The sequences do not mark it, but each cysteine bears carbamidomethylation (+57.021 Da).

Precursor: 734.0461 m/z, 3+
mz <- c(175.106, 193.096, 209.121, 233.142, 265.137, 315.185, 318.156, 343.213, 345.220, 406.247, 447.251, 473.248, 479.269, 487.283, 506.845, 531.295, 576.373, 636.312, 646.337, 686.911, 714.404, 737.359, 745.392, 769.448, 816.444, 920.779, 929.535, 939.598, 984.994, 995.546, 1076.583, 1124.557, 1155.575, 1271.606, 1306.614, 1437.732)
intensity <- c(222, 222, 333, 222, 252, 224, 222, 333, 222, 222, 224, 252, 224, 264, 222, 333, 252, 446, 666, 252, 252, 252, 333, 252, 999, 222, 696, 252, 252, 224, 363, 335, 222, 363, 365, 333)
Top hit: VVHDSGLSVTEM[Oxidation]IAVDWIGR, good, 90%
Modified residues: oxidation on M12
Calculated mass: 2199.0994 Da
Precursor error: +7.8 ppm
Share of listed intensity explained: 47%
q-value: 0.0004
Identified fragments: y7 (816.444), y8 (929.535), y5 (646.337), b12²⁺ (636.312), y9 (1076.583), b12 (1271.606), b11 (1124.557), y4 (531.295), y6 (745.392), b14-H2O (1437.732), b18²⁺ (984.994), y3 (345.220)

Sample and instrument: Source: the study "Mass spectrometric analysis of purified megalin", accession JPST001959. Sample organism: Rattus rattus. Conditions of this sample: extract: purified megalin with co-purified proteins. Protease used: trypsin. Instrument of acquisition: TripleTOF 5600.